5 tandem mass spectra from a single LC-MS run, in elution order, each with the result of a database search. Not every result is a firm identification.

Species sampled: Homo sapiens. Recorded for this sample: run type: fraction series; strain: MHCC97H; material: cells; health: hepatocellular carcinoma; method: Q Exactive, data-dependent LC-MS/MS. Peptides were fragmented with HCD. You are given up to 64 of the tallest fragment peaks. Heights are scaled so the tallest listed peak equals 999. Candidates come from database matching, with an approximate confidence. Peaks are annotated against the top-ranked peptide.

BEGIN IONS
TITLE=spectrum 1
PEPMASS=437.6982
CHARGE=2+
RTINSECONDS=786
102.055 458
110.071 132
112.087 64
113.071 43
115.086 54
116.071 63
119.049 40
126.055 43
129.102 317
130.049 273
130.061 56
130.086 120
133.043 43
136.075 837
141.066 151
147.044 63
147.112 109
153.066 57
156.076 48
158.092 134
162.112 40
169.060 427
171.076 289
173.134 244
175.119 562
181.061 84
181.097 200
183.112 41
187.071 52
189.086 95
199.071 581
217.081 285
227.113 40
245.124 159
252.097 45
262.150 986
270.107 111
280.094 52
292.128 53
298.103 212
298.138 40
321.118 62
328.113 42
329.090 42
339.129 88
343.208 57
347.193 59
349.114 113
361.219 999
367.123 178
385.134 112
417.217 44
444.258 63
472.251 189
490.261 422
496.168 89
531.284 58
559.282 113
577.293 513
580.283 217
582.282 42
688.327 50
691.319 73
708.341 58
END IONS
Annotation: 175.119 -> y1 +R; 262.150 -> y2 +S; 361.219 -> y3 +V; 490.261 -> y4 +E; 577.293 -> y5 +S; 169.060 -> b2 +(pyro)-QG; 298.103 -> b3 +E; 385.134 -> b4 +S; 158.092 -> y1-NH3; 245.124 -> y2-NH3; 343.208 -> y3-H2O; 472.251 -> y4-H2O; 559.282 -> y5-H2O; 688.327 -> y6-H2O; 280.094 -> b3-H2O; 367.123 -> b4-H2O; 496.168 -> b5-H2O; 141.066 -> a2; 270.107 -> a3; 187.071 -> internal GE; 189.086 -> internal ES-CO; 199.071 -> internal ES-H2O; 217.081 -> internal ES; 102.055 -> imm. E; 112.087 -> imm. R-NH3
Suggested sequence: (pyro)-QGESEVSR
Assignment confidence: 0.99

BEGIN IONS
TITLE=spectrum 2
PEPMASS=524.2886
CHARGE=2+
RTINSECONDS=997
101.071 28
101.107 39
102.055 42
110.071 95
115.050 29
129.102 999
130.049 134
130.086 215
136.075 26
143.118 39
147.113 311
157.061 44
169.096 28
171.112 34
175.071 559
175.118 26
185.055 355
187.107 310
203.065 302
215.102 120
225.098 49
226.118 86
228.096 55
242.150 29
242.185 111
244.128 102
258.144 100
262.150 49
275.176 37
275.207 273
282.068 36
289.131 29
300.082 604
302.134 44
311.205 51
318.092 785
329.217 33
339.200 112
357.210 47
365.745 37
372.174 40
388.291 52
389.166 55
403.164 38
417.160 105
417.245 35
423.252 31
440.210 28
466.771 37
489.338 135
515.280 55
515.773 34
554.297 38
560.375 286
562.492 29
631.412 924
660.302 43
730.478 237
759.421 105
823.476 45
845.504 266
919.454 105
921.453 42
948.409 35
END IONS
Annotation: 147.113 -> y1 +K; 275.207 -> y2 +K; 388.291 -> y3 +L; 489.338 -> y4 +T; 560.375 -> y5 +A; 631.412 -> y6 +A; 730.478 -> y7 +V; 365.745 -> y7^2+; 845.504 -> y8 +D; 466.771 -> y9^2+ +S; 203.065 -> b2 +DS; 318.092 -> b3 +D; 417.160 -> b4 +V; 129.102 -> y1-H2O; 130.086 -> y1-NH3; 185.055 -> b2-H2O; 300.082 -> b3-H2O; 175.071 -> a2; 389.166 -> a4; 515.280 -> prec-H2O^2+; 515.773 -> prec-NH3^2+; 143.118 -> internal VA-CO; 171.112 -> internal VA; 187.107 -> internal DV-CO; 215.102 -> internal DV; 226.118 -> internal AAT-H2O; 242.150 -> internal VAA; 242.185 -> internal LK; 244.128 -> internal AAT; 302.134 -> internal SDV; 357.210 -> internal AATL; 101.107 -> imm. K
Suggested sequence: DSDVAATLKK
Assignment confidence: 0.99

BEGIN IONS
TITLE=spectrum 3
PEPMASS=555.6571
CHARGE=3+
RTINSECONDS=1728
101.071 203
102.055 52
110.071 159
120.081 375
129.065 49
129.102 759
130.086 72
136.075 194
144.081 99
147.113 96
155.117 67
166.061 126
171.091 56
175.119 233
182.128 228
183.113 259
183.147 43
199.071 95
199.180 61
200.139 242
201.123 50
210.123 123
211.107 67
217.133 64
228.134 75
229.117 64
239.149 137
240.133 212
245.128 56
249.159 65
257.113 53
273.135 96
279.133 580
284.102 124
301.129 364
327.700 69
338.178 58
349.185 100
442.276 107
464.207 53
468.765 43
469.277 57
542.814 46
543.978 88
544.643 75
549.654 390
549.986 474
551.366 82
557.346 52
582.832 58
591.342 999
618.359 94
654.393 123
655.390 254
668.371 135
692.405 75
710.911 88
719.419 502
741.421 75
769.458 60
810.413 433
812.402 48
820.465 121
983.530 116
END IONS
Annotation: 175.119 -> y1 +R; 442.276 -> y4 +LGP; 668.371 -> y6 +PE; 469.277 -> y8^2+ +LR; 542.814 -> y9^2+ +F; 591.342 -> y10^2+ +P; 655.390 -> y11^2+ +K; 719.419 -> y12^2+ +Q; 228.134 -> b2 +QV; 582.832 -> y10-NH3^2+; 710.911 -> y12-NH3^2+; 210.123 -> b2-H2O; 211.107 -> b2-NH3; 338.178 -> b3-H2O; 101.071 -> a1; 200.139 -> a2; 549.654 -> prec-H2O^3+; 549.986 -> prec-NH3^3+; 217.133 -> internal PF-CO; 245.128 -> internal PF; 102.055 -> imm. E; 120.081 -> imm. F
Suggested sequence: QVQKPFLRPELGPR
Assignment confidence: 0.99

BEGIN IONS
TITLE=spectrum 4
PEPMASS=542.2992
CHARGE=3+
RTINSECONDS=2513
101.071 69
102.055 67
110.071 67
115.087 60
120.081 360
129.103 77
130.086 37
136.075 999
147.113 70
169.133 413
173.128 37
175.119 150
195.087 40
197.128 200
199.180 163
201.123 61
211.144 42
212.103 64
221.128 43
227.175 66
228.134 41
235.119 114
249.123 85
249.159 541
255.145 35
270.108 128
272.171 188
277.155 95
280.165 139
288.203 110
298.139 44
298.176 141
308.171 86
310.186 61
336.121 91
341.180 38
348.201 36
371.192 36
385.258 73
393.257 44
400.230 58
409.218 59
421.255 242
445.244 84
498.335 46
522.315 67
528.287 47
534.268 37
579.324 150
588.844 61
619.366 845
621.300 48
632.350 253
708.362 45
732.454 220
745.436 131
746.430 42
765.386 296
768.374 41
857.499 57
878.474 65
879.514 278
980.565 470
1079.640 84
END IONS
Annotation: 175.119 -> y1 +R; 272.171 -> y2 +P; 385.258 -> y3 +L; 522.315 -> y4 +H; 619.366 -> y5 +P; 310.186 -> y5^2+; 732.454 -> y6 +L; 879.514 -> y7 +F; 980.565 -> y8 +T; 1079.640 -> y9 +V; 588.844 -> y10^2+ +P; 277.155 -> b2 +IY; 255.145 -> y2-NH3; 249.159 -> a2; 169.133 -> internal PV-CO; 173.128 -> internal VT-CO; 197.128 -> internal PV; 201.123 -> internal VT; 211.144 -> internal LP; 221.128 -> internal TF-CO; 235.119 -> internal PH; 249.123 -> internal TF; 270.108 -> internal GDP; 280.165 -> internal PVT-H2O; 298.176 -> internal PVT; 336.121 -> internal YGD; 348.201 -> internal LPH; 445.244 -> internal PVTF; 110.071 -> imm. H; 120.081 -> imm. F; 136.075 -> imm. Y
Suggested sequence: IYGDPVTFLPHLPR
Assignment confidence: 0.99

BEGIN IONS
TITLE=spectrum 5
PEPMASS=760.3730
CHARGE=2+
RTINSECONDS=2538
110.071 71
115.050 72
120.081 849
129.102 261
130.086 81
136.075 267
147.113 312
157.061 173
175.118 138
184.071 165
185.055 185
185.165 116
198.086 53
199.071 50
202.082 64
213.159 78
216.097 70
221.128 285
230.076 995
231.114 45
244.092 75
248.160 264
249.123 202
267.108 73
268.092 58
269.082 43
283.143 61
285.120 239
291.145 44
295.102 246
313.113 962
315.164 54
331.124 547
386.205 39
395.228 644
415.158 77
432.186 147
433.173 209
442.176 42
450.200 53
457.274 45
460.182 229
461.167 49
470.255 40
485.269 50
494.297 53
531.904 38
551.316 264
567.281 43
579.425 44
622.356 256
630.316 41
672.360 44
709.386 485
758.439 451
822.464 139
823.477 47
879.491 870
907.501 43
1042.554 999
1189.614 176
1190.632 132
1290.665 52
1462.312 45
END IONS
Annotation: 147.113 -> y1 +K; 248.160 -> y2 +T; 395.228 -> y3 +F; 494.297 -> y4 +V; 551.316 -> y5 +G; 622.356 -> y6 +A; 709.386 -> y7 +S; 822.464 -> y8 +L; 879.491 -> y9 +G; 1042.554 -> y10 +Y; 1189.614 -> y11 +F; 1290.665 -> y12 +T; 230.076 -> b2 +NN(deam); 331.124 -> b3 +T; 129.102 -> y1-H2O; 130.086 -> y1-NH3; 313.113 -> b3-H2O; 460.182 -> b4-H2O; 461.167 -> b4-NH3; 202.082 -> a2; 198.086 -> internal SAG-H2O; 216.097 -> internal SAG; 221.128 -> internal TF-CO; 231.114 -> internal TF-H2O; 249.123 -> internal TF; 315.164 -> internal SAGV; 120.081 -> imm. F; 136.075 -> imm. Y
Suggested sequence: NN(deam)TFYGLSAGVFTK
Assignment confidence: 0.65
Runners-up: N(deam)NTFYGLSAGVFTK (0.30)